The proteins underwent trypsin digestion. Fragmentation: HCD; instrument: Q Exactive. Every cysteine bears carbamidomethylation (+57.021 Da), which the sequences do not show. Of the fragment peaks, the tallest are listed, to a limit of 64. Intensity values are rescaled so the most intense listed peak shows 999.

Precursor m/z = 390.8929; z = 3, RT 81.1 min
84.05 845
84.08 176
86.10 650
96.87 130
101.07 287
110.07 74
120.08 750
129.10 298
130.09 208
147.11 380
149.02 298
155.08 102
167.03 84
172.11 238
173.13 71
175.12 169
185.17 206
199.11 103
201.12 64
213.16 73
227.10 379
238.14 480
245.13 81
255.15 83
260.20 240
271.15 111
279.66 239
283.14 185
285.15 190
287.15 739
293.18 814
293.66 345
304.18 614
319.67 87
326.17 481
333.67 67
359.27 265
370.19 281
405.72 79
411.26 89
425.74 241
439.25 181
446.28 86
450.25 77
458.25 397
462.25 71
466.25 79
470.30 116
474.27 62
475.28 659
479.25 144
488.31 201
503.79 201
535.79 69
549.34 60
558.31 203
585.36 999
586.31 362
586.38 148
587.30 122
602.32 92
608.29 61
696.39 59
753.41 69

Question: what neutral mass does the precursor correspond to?
Multiplying (m/z − 1.00728) by 3 gives a neutral mass of 1169.657 Da.

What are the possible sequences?
FRPGQPEVLK - 99%

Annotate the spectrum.
- 585.36: y5
- 84.05: E-H2O immonium
- 293.18: y5^2
- 120.08: F immonium
- 287.15: b2-NH3
- 86.10: L/I immonium
- 304.18: b2
- 326.17: internal-PEV
- 458.25: b4
- 147.11: y1
- 227.10: internal-PE
- 586.31: b5
- 293.66: b5^2
- 129.10: y1-H2O
- 101.07: Q immonium
- 359.27: y3
- 425.74: y8-NH3^2
- 260.20: y2
- 130.09: y1-NH3
- 185.17: internal-VL-CO
- 558.31: a5
- 503.79: y9-NH3^2
- 488.31: y4
- 285.15: b5-NH3^2
- 283.14: internal-PGQ
- 439.25: internal-PEVL
- 84.08: K-NH3 immonium
- 470.30: y4-H2O
- 199.11: internal-PE-CO
- 155.08: internal-PG
- 213.16: internal-VL
- 753.41: y7-NH3
- 333.67: b6-NH3^2
- 696.39: y6-NH3

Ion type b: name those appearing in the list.
b2, b4 and b5.

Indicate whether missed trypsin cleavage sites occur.
None present.

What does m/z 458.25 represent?
Assignment for m/z 458.25: b4, i.e. the first 4 residues (FRPG), charge 1+.

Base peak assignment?
What appears at m/z 585.36 is y5, namely the last 5 residues (PEVLK), charge 1+.